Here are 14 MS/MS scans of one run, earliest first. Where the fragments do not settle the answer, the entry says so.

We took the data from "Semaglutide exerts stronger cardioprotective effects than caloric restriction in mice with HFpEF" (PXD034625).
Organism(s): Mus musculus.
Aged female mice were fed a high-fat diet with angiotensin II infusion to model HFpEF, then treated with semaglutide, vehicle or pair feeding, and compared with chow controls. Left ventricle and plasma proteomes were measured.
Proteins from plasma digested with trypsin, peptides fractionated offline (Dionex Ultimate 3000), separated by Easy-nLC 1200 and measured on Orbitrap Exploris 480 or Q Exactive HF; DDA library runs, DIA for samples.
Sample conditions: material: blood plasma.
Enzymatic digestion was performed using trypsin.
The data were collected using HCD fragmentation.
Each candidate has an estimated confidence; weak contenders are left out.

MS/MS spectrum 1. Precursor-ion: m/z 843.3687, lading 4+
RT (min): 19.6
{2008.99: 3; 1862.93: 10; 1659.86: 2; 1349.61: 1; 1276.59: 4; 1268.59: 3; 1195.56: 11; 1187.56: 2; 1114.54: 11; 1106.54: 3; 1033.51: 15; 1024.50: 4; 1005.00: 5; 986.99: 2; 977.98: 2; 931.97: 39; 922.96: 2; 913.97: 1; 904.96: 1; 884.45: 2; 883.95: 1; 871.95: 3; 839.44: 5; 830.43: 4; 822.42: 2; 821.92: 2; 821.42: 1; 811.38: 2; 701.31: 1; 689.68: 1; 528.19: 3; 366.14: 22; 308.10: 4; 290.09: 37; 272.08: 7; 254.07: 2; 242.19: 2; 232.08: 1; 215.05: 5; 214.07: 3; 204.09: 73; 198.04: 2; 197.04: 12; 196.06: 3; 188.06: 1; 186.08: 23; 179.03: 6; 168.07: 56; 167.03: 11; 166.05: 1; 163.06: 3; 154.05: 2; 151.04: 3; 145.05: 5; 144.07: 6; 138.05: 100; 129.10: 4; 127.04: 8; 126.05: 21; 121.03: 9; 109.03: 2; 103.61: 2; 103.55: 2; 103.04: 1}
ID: unidentified

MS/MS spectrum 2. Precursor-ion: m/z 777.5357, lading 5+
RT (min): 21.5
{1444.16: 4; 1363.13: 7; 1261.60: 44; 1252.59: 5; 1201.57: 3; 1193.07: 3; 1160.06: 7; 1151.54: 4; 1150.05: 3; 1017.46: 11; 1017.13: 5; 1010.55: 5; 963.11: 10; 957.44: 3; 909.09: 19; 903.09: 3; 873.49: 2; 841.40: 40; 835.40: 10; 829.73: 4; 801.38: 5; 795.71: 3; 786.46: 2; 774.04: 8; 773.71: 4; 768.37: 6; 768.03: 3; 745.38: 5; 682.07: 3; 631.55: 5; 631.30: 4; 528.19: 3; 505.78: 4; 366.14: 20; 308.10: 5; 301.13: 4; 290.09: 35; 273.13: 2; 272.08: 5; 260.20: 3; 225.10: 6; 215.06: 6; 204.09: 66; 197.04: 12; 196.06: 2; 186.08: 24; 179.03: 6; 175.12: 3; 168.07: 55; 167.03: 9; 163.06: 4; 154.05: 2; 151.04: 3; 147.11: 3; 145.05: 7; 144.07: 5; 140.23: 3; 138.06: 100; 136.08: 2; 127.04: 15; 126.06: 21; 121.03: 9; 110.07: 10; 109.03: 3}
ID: HSIEHFNN(+1564.54)NTDHSHLFTLR (fairly high, 90%)
Chemical formula: C160H243N37O75
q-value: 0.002
Species: Mus musculus
Order not shown by the fragments: H1-S2, I3-D11, H14-L18
Matched peaks: 110.07 imm. H, 138.06 HexNAc fragment oxonium, 144.07 HexNAc fragment oxonium, 168.07 HexNAc-2H2O oxonium, 175.12 y1, 186.08 HexNAc-H2O oxonium, 204.09 HexNAc oxonium, 225.10 b2, 290.09 NeuGc-H2O oxonium, 308.10 NeuGc oxonium, 366.14 HexHexNAc oxonium, 505.78 y8++, 528.19 Hex2HexNAc oxonium, 631.30 Y1++++, 631.55 Y1++++ iso1, 682.07 Y2++++, 773.71 Y0+++, 774.04 Y0+++ iso1, 786.46 y6, 841.40 Y1+++, 873.49 y7, 909.09 Y2+++, 963.11 Y3+++, 1010.55 y8, 1017.13 Y4+++, 1017.46 Y4+++ iso1, 1160.06 Y0++, 1261.60 Y1++, 1363.13 Y2++, 1444.16 Y3++

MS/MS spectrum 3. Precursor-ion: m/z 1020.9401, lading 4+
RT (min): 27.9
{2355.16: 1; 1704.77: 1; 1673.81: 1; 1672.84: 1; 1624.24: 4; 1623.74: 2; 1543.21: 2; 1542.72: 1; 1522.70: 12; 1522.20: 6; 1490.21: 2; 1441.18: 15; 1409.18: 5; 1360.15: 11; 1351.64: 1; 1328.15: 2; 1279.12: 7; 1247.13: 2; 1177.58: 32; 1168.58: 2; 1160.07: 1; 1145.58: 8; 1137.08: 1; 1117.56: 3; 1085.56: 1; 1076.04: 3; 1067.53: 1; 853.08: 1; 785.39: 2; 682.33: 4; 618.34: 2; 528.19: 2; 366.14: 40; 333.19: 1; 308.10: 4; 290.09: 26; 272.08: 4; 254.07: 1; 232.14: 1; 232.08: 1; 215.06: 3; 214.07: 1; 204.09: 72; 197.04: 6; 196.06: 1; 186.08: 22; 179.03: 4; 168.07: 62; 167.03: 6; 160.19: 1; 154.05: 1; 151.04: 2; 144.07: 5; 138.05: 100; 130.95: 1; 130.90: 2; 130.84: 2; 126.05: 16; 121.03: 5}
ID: none found

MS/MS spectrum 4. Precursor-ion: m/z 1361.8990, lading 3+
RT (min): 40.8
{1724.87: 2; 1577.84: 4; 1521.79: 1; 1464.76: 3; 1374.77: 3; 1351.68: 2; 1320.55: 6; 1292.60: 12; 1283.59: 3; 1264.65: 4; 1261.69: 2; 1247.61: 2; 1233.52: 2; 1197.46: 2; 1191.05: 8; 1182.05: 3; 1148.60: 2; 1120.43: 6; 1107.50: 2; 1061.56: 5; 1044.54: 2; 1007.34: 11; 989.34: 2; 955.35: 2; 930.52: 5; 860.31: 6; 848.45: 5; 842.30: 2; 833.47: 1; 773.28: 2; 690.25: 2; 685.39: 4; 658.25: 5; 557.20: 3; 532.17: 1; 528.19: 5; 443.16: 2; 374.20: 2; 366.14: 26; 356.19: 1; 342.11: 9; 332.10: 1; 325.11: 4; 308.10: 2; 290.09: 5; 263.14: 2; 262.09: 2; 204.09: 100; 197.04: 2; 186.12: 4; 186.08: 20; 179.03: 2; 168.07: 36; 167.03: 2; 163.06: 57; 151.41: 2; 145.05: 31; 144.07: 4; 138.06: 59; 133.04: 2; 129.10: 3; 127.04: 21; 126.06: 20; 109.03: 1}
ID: STGKPTLYNVSLIM(+15.99)SDTGGTC(+57.02)Y, glycosylated (about 1703 Da of glycan, composition uncertain) (fairly high, 90%)
Matched peaks: 133.04 imm. C(cam), 138.06 HexNAc fragment oxonium, 144.07 HexNAc fragment oxonium, 168.07 HexNAc-2H2O oxonium, 186.08 HexNAc-H2O oxonium, 186.12 internal GK, 204.09 HexNAc oxonium, 262.09 internal TC(+57.02), 342.11 y2, 356.19 b4-H2O, 366.14 HexHexNAc oxonium, 374.20 b4, 443.16 y3, 528.19 Hex2HexNAc oxonium, 557.20 y5, 658.25 y6, 685.39 b7, 773.28 y7, 842.30 y8-H2O, 848.45 b8, 860.31 y8, 989.34 y9-H2O, 1007.34 y9, 1044.54 b10-NH3, 1061.56 b10, 1120.43 y10, 1148.60 b11, 1191.05 Y0++, 1233.52 y11, 1261.69 b12, 1292.60 Y1++, 1320.55 y12, 1374.77 b13, 1521.79 b14

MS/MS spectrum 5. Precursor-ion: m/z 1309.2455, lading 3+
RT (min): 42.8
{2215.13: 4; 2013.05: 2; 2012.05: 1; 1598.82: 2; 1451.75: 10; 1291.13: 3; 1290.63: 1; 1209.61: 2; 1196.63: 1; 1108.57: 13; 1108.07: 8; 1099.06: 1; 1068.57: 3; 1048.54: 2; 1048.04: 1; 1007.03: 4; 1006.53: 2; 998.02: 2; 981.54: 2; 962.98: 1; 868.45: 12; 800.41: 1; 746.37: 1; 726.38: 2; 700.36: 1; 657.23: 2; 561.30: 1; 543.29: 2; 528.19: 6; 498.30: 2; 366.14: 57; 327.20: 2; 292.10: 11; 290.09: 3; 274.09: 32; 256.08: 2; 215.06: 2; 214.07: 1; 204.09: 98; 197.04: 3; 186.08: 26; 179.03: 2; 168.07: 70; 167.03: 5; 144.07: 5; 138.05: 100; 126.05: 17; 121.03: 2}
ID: VN(+1913.68)LSFPSAQSLPASDTHLK (fairly high, 90%)
Chemical formula: C162H261N29O82
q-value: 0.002
Species: Mus musculus
Order not shown by the fragments: V1-L3, P6-A8, P12-A13, S14-D15, T16-K19
Matched peaks: 138.05 HexNAc fragment oxonium, 144.07 HexNAc fragment oxonium, 168.07 HexNAc-2H2O oxonium, 186.08 HexNAc-H2O oxonium, 204.09 HexNAc oxonium, 274.09 NeuAc-H2O oxonium, 292.10 NeuAc oxonium, 327.20 b3, 366.14 HexHexNAc oxonium, 498.30 y4, 528.19 Hex2HexNAc oxonium, 543.29 b5-H2O, 561.30 b5, 657.23 HexHexNAcNeuAc oxonium, 700.36 y6, 726.38 y14++, 868.45 y8, 981.54 y9, 1006.53 Y0++, 1007.03 Y0++ iso1, 1068.57 y10, 1108.07 Y1++, 1108.57 Y1++ iso1, 1196.63 y11, 1209.61 Y2++, 1290.63 Y3++, 1291.13 Y3++ iso1, 1451.75 y14, 1598.82 y15, 2012.05 Y0, 2013.05 Y0 iso1, 2215.13 Y1

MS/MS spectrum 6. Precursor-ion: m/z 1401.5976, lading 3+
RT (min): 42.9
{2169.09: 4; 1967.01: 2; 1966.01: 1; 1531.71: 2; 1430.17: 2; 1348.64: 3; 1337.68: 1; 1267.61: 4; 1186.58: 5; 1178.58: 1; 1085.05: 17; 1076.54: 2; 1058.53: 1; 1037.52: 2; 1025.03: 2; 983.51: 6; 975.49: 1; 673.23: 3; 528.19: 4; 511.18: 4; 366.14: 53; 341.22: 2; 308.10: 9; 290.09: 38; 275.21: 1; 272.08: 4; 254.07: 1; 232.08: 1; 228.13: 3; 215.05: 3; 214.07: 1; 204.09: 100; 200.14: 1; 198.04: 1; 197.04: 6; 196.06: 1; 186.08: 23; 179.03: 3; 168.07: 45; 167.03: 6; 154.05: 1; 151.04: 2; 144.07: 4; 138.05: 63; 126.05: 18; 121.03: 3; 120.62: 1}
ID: no peptide assigned

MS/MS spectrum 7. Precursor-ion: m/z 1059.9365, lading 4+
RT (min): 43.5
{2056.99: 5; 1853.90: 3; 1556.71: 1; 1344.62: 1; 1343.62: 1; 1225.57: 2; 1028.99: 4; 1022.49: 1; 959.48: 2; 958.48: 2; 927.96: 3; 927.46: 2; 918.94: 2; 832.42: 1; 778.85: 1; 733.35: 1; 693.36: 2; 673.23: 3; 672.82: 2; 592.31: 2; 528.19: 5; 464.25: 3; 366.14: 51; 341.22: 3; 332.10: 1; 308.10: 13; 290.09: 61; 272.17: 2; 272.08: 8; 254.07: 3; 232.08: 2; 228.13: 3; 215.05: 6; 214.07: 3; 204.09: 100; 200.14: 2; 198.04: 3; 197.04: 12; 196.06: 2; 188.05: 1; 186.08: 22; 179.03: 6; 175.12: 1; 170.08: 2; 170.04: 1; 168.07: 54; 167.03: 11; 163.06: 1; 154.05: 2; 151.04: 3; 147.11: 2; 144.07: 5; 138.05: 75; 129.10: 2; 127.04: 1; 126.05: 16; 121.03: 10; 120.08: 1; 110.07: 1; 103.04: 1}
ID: NLINDYVSNQTQGM(+15.99)IK with an N-glycan of about 2383 Da, composition not settled (fairly high, 90%)
Matched peaks: 129.10 y1-H2O, 138.05 HexNAc fragment oxonium, 144.07 HexNAc fragment oxonium, 147.11 y1, 168.07 HexNAc-2H2O oxonium, 186.08 HexNAc-H2O oxonium, 200.14 a2, 204.09 HexNAc oxonium, 228.13 b2, 290.09 NeuGc-H2O oxonium, 308.10 NeuGc oxonium, 341.22 b3, 366.14 HexHexNAc oxonium, 464.25 y4, 528.19 Hex2HexNAc oxonium, 592.31 y5, 693.36 y6, 733.35 b6, 832.42 b7, 927.46 Y0++, 927.96 Y0++ iso1, 1022.49 y9, 1028.99 Y1++, 1853.90 Y0, 2056.99 Y1

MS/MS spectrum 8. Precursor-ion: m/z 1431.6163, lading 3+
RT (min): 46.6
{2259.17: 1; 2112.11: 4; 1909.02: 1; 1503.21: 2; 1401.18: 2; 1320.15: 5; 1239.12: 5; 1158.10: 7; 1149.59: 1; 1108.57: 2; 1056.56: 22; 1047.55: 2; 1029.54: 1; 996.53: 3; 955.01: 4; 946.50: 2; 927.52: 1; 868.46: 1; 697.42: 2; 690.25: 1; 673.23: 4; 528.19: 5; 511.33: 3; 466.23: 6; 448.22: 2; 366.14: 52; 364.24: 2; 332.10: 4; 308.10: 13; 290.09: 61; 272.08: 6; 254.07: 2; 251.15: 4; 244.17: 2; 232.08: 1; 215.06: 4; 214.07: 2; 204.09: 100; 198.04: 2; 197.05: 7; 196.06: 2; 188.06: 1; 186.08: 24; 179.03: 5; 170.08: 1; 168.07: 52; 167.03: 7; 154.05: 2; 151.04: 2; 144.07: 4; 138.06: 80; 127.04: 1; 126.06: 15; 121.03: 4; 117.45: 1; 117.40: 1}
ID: LHINYNNLTESVGPLPK with an N-glycan of about 2384 Da, composition not settled (fairly high, 90%)
Matched peaks: 138.06 HexNAc fragment oxonium, 144.07 HexNAc fragment oxonium, 168.07 HexNAc-2H2O oxonium, 186.08 HexNAc-H2O oxonium, 204.09 HexNAc oxonium, 244.17 y2, 251.15 b2, 364.24 b3, 366.14 HexHexNAc oxonium, 511.33 y5, 528.19 Hex2HexNAc oxonium, 697.42 y7, 927.52 y9, 955.01 Y0++, 1056.56 Y1++, 1158.10 Y2++, 1239.12 Y3++, 1320.15 Y4++, 1401.18 Y5++, 1909.02 Y0, 2112.11 Y1

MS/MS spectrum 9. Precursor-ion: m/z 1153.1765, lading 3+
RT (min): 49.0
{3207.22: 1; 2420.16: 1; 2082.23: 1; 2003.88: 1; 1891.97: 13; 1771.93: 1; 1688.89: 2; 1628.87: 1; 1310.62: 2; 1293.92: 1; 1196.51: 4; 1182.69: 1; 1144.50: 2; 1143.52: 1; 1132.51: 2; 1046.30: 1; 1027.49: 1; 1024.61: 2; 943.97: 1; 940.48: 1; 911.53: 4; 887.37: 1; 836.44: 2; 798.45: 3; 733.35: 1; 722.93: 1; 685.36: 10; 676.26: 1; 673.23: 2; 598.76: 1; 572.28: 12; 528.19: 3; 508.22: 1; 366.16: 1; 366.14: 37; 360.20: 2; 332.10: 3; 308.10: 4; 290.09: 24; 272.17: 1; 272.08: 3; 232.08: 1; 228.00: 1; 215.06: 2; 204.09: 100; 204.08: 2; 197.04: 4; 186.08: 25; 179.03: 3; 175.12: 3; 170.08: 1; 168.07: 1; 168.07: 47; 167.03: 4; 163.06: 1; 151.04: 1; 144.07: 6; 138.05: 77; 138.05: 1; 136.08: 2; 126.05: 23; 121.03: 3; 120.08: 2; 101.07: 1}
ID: YTGN(+1767.62)ASALLILPDQGR selected as M+1 (fairly high, 90%)
Chemical formula: C141H230N26O73
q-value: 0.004
Species: Mus musculus
Order not shown by the fragments: Y1-A5, S6-A7, P12-D13, Q14-G15
Matched peaks: 101.07 imm. Q, 136.08 imm. Y, 138.05 HexNAc fragment oxonium, 144.07 HexNAc fragment oxonium, 168.07 HexNAc-2H2O oxonium, 175.12 y1, 186.08 HexNAc-H2O oxonium, 204.09 HexNAc oxonium, 290.09 NeuGc-H2O oxonium, 308.10 NeuGc oxonium, 360.20 y3, 366.14 HexHexNAc oxonium, 528.19 Hex2HexNAc oxonium, 572.28 y5, 685.36 y6, 798.45 y7, 911.53 y8, 1024.61 y9, 1182.69 y11, 1688.89 Y0, 1891.97 Y1

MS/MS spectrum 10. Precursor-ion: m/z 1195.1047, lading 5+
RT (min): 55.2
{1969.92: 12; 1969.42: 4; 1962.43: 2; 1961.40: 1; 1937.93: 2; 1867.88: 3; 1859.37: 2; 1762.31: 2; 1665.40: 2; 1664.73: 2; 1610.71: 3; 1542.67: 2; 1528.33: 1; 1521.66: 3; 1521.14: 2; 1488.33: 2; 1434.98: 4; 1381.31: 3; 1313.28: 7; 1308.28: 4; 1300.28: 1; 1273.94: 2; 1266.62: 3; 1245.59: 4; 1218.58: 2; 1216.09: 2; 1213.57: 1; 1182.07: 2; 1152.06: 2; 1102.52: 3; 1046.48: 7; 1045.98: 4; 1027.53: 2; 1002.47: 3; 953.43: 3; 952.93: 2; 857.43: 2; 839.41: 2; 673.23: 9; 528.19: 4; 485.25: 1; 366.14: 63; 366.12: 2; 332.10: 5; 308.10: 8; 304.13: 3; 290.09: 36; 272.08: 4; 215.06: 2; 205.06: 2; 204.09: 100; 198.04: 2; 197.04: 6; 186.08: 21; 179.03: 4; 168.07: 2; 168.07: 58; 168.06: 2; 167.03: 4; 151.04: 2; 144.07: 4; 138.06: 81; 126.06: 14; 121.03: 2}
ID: GM(+15.99)VLDENSNN(+2236.76)LTGAVISVTGINHDVTSGEHGDYFR (fairly high, 90%)
Chemical formula: C241H380N52O121S
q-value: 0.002
Species: Mus musculus
Order not shown by the fragments: G1-M2, L4-L11, G13-A14, T19-D32, Y33-R35
Matched peaks: 138.06 HexNAc fragment oxonium, 144.07 HexNAc fragment oxonium, 168.07 HexNAc-2H2O oxonium, 186.08 HexNAc-H2O oxonium, 204.09 HexNAc oxonium, 205.06 b2, 290.09 NeuGc-H2O oxonium, 304.13 b3, 308.10 NeuGc oxonium, 366.14 HexHexNAc oxonium, 485.25 y3, 528.19 Hex2HexNAc oxonium, 952.93 y17++, 953.43 y17++ iso1, 1002.47 y18++, 1045.98 y19++, 1046.48 y19++ iso1, 1102.52 y20++, 1152.06 y21++, 1216.09 y23++, 1245.59 Y0+++, 1266.62 y24++, 1313.28 Y1+++, 1434.98 Y3+++, 1867.88 Y0++, 1969.42 Y1++, 1969.92 Y1++ iso1

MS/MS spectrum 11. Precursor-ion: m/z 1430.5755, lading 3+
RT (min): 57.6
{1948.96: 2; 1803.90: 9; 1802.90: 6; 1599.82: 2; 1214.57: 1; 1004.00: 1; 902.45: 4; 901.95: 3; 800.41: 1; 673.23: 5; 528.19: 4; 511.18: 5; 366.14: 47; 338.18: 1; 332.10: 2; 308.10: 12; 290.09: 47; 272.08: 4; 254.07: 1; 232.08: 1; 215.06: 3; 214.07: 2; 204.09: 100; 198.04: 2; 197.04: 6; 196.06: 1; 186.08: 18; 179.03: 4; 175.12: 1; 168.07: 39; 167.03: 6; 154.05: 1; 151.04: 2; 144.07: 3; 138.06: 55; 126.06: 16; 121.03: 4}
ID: no peptide assigned

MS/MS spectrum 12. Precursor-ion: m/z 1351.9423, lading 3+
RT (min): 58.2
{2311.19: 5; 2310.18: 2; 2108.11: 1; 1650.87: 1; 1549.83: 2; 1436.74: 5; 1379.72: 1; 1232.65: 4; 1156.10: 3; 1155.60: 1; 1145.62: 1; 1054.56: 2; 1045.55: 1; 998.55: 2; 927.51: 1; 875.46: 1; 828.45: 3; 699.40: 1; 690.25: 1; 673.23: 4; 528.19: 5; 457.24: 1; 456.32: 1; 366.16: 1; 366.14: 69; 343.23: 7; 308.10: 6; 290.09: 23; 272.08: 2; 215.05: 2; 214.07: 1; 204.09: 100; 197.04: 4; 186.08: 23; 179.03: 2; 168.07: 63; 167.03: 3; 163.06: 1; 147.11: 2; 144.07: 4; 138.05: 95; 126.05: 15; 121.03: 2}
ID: unknown

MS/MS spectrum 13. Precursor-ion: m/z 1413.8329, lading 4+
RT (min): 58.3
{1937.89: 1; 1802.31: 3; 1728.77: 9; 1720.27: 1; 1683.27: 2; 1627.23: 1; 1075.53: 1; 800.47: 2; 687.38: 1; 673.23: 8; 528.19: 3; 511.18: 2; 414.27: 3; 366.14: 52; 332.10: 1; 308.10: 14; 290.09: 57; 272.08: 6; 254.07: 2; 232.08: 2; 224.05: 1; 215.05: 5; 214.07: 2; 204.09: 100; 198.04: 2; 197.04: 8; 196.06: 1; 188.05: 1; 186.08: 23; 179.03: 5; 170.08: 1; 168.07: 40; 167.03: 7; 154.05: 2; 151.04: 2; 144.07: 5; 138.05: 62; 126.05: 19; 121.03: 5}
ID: not identified

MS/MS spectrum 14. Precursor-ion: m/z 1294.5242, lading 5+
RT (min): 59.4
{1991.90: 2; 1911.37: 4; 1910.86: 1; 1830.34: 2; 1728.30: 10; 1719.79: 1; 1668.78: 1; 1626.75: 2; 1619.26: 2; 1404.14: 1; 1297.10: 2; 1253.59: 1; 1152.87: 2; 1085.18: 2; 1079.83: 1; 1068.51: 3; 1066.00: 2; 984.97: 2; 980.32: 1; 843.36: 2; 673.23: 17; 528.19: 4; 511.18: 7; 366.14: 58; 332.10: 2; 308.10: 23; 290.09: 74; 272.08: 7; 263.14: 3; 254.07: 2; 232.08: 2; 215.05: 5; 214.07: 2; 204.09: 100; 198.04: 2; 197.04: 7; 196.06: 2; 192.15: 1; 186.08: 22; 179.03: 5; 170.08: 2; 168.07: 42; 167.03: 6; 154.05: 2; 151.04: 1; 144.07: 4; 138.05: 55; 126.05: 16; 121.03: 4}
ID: unidentified